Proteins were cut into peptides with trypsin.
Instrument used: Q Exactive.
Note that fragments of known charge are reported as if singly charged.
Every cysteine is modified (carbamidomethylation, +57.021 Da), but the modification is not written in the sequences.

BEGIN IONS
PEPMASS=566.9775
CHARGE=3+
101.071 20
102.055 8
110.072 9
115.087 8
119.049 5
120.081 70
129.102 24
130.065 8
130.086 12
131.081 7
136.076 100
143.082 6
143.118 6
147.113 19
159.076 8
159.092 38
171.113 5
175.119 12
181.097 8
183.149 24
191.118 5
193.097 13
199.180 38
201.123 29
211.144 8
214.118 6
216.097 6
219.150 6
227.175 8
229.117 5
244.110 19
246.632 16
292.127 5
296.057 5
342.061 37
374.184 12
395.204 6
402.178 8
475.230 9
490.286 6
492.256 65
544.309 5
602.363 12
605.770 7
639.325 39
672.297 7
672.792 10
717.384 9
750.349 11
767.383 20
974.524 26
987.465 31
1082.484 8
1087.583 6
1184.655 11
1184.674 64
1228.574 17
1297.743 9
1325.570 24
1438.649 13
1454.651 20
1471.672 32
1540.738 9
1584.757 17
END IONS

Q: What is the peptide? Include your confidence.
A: GTGWIPIGSLDVERAK
Confidence: confident, 99%

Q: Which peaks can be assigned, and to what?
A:
y1 +K	147.113
y5	602.363
y6 +D	717.384
y9 +GSL	974.524
y10^2+ +I	544.309
y11 +P	1184.655
y12 +I	1297.743
b2 +GT	159.076
b3 +G	216.097
b4 +W	402.178
y1-18	129.102
y1-17	130.086
y2-17	201.123
a2	131.081
a4	374.184
imm. E	102.055
imm. W	159.092

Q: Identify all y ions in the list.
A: y1, y5, y6, y9, y10, y11 and y12.

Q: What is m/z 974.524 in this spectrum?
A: Ion y9 is the peak at m/z 974.524: the last 9 residues (GSLDVERAK), charge 1+.

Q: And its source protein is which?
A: Nebulin isoform X1 (neb, A0AC58GGB3), residues 930 to 945.